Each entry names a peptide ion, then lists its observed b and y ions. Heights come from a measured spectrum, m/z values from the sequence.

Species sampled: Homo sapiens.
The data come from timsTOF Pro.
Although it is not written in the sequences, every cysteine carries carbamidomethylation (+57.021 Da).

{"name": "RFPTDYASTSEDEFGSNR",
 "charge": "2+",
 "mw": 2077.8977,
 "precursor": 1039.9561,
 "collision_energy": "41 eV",
 "ms2": {"580.284": [6865, "y5+"], "617.304": [10000, "b5+"], "709.326": [4153, "y6+"], "1039.484": [7202, "b9+"], "1040.428": [5591, "y9+"], "1126.516": [1187, "b10+"], "1370.586": [3052, "b12+"], "1462.608": [4238, "y13+"]}}

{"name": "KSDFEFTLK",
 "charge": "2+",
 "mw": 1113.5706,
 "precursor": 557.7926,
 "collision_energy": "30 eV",
 "ms2": {"260.197": [7759, "y2+"], "361.245": [8447, "y3+"], "508.313": [9482, "y4+"], "607.272": [5347, "b5+"], "637.356": [7070, "y5+"], "754.341": [9312, "b6+"], "784.424": [10000, "y6+"], "855.388": [4482, "b7+"], "899.451": [7759, "y7+"], "968.472": [9653, "b8+"], "986.483": [5688, "y8+"]}}

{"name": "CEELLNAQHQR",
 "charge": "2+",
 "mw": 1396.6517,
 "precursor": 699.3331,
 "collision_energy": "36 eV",
 "ms2": {"290.081": [1737, "b2+"], "419.123": [10000, "b3+"], "440.236": [1790, "y3+"], "532.207": [9053, "b4+"], "568.295": [1316, "y4+"], "639.332": [2632, "y5+"], "645.291": [3315, "b5+"], "753.375": [7949, "y6+"], "830.371": [2106, "b7+"], "866.459": [2737, "y7+"], "958.430": [2632, "b8+"], "979.543": [1210, "y8+"], "1108.586": [3474, "y9+"]}}

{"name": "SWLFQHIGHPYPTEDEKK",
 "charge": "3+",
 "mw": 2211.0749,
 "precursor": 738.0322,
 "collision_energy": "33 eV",
 "ms2": {"274.119": [8203, "b2+"], "275.208": [6484, "y2+"], "387.203": [7188, "b3+"], "404.250": [5234, "y3+"], "423.714": [6953, "y7++"], "519.277": [2812, "y4+"], "553.772": [7812, "y9++"], "553.780": [10000, "b9++"], "602.307": [4453, "b10++"], "622.301": [5000, "y10++"], "650.812": [7734, "y11++"], "662.330": [6094, "b5+"], "683.838": [3906, "b11++"], "707.354": [3047, "y12++"], "732.365": [859, "b12++"], "749.368": [3906, "y6+"], "775.884": [6406, "y13++"], "782.888": [3828, "b13++"], "799.389": [938, "b6+"], "839.913": [6328, "y14++"], "846.420": [5781, "y7+"], "847.410": [5078, "b14++"], "904.923": [4844, "b15++"], "912.473": [3203, "b7+"], "913.447": [4688, "y15++"], "969.444": [6172, "b16++"], "969.494": [3672, "b8+"], "969.989": [6797, "y16++"], "1009.484": [3984, "y8+"], "1106.536": [3594, "y9+"], "1106.553": [2109, "b9+"], "1243.595": [781, "y10+"]}}

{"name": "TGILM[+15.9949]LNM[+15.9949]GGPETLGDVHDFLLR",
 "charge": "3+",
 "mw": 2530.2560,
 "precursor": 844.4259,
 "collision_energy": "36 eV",
 "ms2": {"272.160": [5488, "b3+"], "288.203": [3232, "y2+"], "385.245": [3760, "b4+"], "400.724": [2030, "y6++"], "401.287": [3760, "y3+"], "450.259": [4736, "y7++"], "507.772": [5337, "y8++"], "532.280": [10000, "b5+"], "536.283": [7896, "y9++"], "548.355": [5713, "y4+"], "592.825": [5264, "y10++"], "643.349": [5640, "y11++"], "645.364": [5415, "b6+"], "663.382": [3909, "y5+"], "707.870": [3008, "y12++"], "756.396": [5864, "y13++"], "759.407": [4661, "b7+"], "784.907": [7295, "y14++"], "800.441": [2632, "y6+"], "813.418": [6543, "y15++"], "886.935": [5186, "y16++"], "899.510": [5938, "y7+"], "906.442": [2330, "b8+"], "934.948": [6392, "b18++"], "943.957": [5264, "y17++"], "963.464": [6841, "b9+"], "992.461": [977, "b19++"], "1000.499": [6016, "y18++"], "1014.537": [3083, "y8+"], "1020.485": [6240, "b10+"], "1065.995": [3684, "b20++"], "1071.558": [7295, "y9+"], "1074.017": [4661, "y19++"], "1122.537": [3459, "b21++"], "1130.559": [3232, "y20++"], "1184.642": [1578, "y10+"], "1285.690": [3384, "y11+"]}}

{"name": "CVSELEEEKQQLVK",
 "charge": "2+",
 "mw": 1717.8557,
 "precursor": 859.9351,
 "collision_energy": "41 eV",
 "ms2": {"246.181": [9907, "y2+"], "260.106": [7729, "b2+"], "347.138": [10000, "b3+"], "359.265": [7090, "y3+"], "476.181": [7910, "b4+"], "487.324": [5361, "y4+"], "589.265": [8364, "b5+"], "615.382": [6729, "y5+"], "718.308": [4182, "b6+"], "743.477": [2181, "y6+"], "847.350": [5908, "b7+"], "872.520": [3728, "y7+"], "976.393": [4819, "b8+"], "1001.563": [3274, "y8+"], "1104.488": [3909, "b9+"], "1130.605": [3364, "y9+"], "1232.546": [2091, "b10+"], "1243.689": [4819, "y10+"], "1360.605": [3455, "b11+"], "1372.732": [4182, "y11+"], "1459.764": [5093, "y12+"], "1473.689": [2273, "b12+"]}}

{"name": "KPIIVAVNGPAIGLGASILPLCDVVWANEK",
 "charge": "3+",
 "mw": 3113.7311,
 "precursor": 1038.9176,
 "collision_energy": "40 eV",
 "ms2": {"452.323": [4380, "b4+"], "461.235": [4951, "y4+"], "495.311": [6191, "b10++"], "530.829": [5142, "b11++"], "551.392": [5142, "b5+"], "560.758": [2380, "y9++"], "587.371": [6953, "b12++"], "615.882": [6382, "b13++"], "622.429": [9429, "b6+"], "647.315": [5811, "y5+"], "665.827": [7617, "y11++"], "672.424": [9712, "b14++"], "700.935": [9429, "b15++"], "721.497": [6094, "b7+"], "722.369": [5620, "y12++"], "736.453": [4570, "b16++"], "746.383": [952, "y6+"], "778.911": [4189, "y13++"], "779.969": [7334, "b17++"], "822.427": [2571, "y14++"], "835.540": [6953, "b8+"], "836.511": [5142, "b18++"], "845.452": [952, "y7+"], "857.945": [5811, "y15++"], "886.456": [3809, "y16++"], "893.053": [5142, "b19++"], "941.580": [5811, "b20++"], "960.479": [6382, "y8+"], "971.509": [5239, "y18++"], "1060.651": [4380, "b11+"], "1173.735": [3904, "b12+"], "1185.185": [4189, "b24++"], "1330.646": [10000, "y11+"], "1363.277": [3237, "b27++"], "1420.299": [2190, "b28++"], "1443.730": [2476, "y12+"], "1484.820": [4666, "b29++"], "1556.814": [1904, "y13+"]}}

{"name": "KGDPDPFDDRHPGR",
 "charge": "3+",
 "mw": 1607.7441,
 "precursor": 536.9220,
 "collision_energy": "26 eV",
 "ms2": {"301.151": [3218, "b3+"], "329.193": [3516, "y3+"], "369.194": [5146, "y6++"], "466.252": [3218, "y4+"], "500.241": [2524, "y8++"], "513.230": [3811, "b5+"], "548.768": [10000, "y9++"], "606.281": [3665, "y10++"], "654.808": [5547, "y11++"], "712.321": [4307, "y12++"], "740.832": [1980, "y13++"], "872.378": [2773, "b8+"]}}

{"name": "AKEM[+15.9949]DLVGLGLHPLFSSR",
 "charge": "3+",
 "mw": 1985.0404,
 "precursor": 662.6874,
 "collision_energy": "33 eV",
 "ms2": {"349.183": [1721, "y3+"], "353.698": [1810, "y6++"], "422.227": [3264, "y7++"], "476.217": [2136, "b4+"], "478.769": [1543, "y8++"], "496.251": [2849, "y4+"], "515.766": [386, "b10++"], "572.308": [1958, "b11++"], "591.244": [1750, "b5+"], "592.333": [1721, "y11++"], "609.336": [861, "y5+"], "640.837": [2729, "b12++"], "641.867": [2937, "y12++"], "689.363": [771, "b13++"], "698.409": [1246, "y13++"], "704.328": [1335, "b6+"], "706.388": [10000, "y6+"], "755.922": [2878, "y14++"], "803.397": [1781, "b7+"], "829.440": [1425, "y15++"], "843.447": [920, "y7+"], "860.418": [1246, "b8+"], "862.956": [2107, "b16++"], "893.961": [2078, "y16++"], "906.472": [1039, "b17++"], "973.502": [1246, "b9+"], "1013.553": [1216, "y9+"], "1030.524": [920, "b10+"], "1143.608": [712, "b11+"], "1183.658": [2047, "y11+"], "1280.667": [386, "b12+"], "1282.727": [712, "y12+"]}}

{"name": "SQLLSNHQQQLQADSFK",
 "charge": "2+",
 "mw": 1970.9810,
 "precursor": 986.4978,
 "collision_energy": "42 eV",
 "ms2": {"216.098": [10000, "b2+"], "329.182": [3242, "b3+"], "381.213": [5947, "y3+"], "442.266": [5000, "b4+"], "496.240": [7974, "y4+"], "567.277": [7432, "y5+"], "643.341": [1487, "b6+"], "695.336": [6484, "y6+"], "780.400": [6079, "b7+"], "808.420": [6079, "y7+"], "908.458": [3918, "b8+"], "936.479": [4189, "y8+"], "1036.517": [5542, "b9+"], "1064.537": [3513, "y9+"], "1164.576": [3513, "b10+"], "1277.660": [3918, "b11+"], "1329.655": [6216, "y11+"], "1405.718": [4595, "b12+"], "1530.729": [6353, "y13+"], "1591.782": [3108, "b14+"]}}

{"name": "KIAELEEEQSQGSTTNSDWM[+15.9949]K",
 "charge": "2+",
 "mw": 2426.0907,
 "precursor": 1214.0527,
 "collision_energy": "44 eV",
 "ms2": {"294.148": [6533, "y2+"], "442.266": [10000, "b4+"], "480.228": [9731, "y3+"], "555.350": [4268, "b5+"], "595.254": [4800, "y4+"], "682.286": [9468, "y5+"], "684.393": [3733, "b6+"], "796.329": [2932, "y6+"], "813.435": [6934, "b7+"], "897.377": [8398, "y7+"], "942.478": [5864, "b8+"], "998.425": [1466, "y8+"], "1070.536": [8267, "b9+"], "1085.457": [6665, "y9+"], "1142.478": [6934, "y10+"], "1270.537": [2932, "y11+"], "1285.627": [1466, "b11+"], "1342.649": [1333, "b12+"], "1357.569": [1333, "y12+"], "1485.627": [6802, "y13+"]}}

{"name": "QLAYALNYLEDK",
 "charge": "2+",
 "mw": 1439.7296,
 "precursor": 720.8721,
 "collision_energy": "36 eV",
 "ms2": {"262.140": [9121, "y2+"], "504.266": [3186, "y4+"], "547.287": [10000, "b5+"], "660.372": [4395, "b6+"], "781.373": [3406, "y6+"], "894.457": [4395, "y7+"], "937.478": [7910, "b8+"], "1128.557": [6265, "y9+"], "1179.604": [1318, "b10+"], "1294.631": [2747, "b11+"], "1312.678": [1208, "y11+"]}}